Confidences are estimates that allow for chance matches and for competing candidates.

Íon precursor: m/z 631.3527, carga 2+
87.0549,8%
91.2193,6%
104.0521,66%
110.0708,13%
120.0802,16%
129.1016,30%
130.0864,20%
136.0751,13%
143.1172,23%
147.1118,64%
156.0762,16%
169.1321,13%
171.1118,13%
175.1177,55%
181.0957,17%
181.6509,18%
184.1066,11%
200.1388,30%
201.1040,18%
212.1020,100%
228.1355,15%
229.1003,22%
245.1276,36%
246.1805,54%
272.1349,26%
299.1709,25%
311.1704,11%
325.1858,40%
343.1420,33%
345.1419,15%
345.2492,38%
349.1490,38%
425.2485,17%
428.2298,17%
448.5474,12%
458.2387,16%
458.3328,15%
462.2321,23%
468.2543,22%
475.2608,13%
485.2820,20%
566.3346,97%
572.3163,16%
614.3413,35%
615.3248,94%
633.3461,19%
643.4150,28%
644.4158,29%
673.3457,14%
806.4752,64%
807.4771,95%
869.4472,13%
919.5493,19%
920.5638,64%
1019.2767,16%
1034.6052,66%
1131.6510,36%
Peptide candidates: {"MPNIYNALVVK": "secure, 99%"}
Chemical formula: C58H96N14O15S | Calculated mass: 1260.6900 Da | Mass error: +0.6 ppm | Cleavages seen: 8 of 10 | Protein match: ATP synthase subunit beta, chloroplastic (atpB, P19366) | Protein positions: 40-50 | Taxon: Arabidopsis thaliana | Neutral mass: 1260.691 Da
Fragment annotation:
immonium M	104.0521
y7	806.4752
y1	147.1118
y2	246.1805
int. PNI	325.1858
y3	345.2492
int. YNA	349.1490
b3	343.1420
y1-H2O	129.1016
y6	643.4150
int. NAL	299.1709
int. IYNA	462.2321
b2	229.1003
y1-NH3	130.0864
a2	201.1040
y4	458.3328
immonium Y	136.0751
immonium N	87.0549

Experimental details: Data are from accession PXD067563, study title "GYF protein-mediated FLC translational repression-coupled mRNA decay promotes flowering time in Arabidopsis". Sample from Arabidopsis thaliana. Cleavage enzyme: trypsin. Fragmentation by HCD; spectra measured on Orbitrap Eclipse.